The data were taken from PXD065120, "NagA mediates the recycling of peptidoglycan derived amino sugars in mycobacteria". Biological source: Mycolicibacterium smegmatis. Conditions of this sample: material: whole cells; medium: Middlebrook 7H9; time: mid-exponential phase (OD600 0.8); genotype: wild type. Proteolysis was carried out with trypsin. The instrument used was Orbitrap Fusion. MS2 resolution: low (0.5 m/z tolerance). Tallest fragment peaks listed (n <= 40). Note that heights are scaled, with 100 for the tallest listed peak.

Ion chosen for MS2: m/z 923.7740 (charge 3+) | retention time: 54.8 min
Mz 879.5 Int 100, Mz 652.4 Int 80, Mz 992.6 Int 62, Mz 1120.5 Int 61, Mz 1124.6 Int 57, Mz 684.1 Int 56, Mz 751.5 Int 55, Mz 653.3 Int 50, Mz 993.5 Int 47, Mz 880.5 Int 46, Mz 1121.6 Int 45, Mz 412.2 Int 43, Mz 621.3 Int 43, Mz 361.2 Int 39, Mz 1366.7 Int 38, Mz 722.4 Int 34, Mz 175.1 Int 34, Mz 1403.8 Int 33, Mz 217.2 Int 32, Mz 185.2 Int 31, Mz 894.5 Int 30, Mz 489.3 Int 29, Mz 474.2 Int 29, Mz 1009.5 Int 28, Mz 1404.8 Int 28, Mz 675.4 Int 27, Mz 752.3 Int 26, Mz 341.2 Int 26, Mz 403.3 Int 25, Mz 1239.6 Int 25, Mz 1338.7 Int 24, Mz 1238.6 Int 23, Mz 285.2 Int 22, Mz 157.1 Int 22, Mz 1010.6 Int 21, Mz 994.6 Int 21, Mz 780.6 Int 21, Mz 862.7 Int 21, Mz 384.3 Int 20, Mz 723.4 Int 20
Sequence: RSETFTTADDNQPSVQIQVYQGER
Est. probability: 0.99
Modifications: none | Calculated mass: 2768.3002 Da | Error: +0.0 ppm | Share of listed intensity explained: 80% | Cleavages seen: 17 of 23 | Protein: Chaperone protein DnaK (dnaK, A0QQC8) | Taxon: Mycolicibacterium smegmatis | Precursor neutral mass: 2768.300 Da | Order taken from the database: R1-T4, P13-V15, G22-E23
Matched peaks: y1 at 175.1 | y3 at 361.2 | y4 at 489.3 | y5 at 652.4 | y6 at 751.5 | y7 at 879.5 | y8 at 992.6 | y9 at 1120.5 | y12 at 1403.8 | b4 at 474.2 | b5 at 621.3 | b6 at 722.4 | b7(2+) at 412.2 | b8 at 894.5 | b9 at 1009.5 | b10 at 1124.6 | b11 at 1238.6 | b12 at 1366.7 | b12(2+) at 684.1 | y1-18 at 157.1 | b7-18(2+) at 403.3 | a12 at 1338.7 | b6 M+1 at 723.4 | y6 M+1 at 752.3 | y7 M+1 at 880.5 | y8 M+1 at 993.5 | b9 M+1 at 1010.6 | y9 M+1 at 1121.6 | y12 M+1 at 1404.8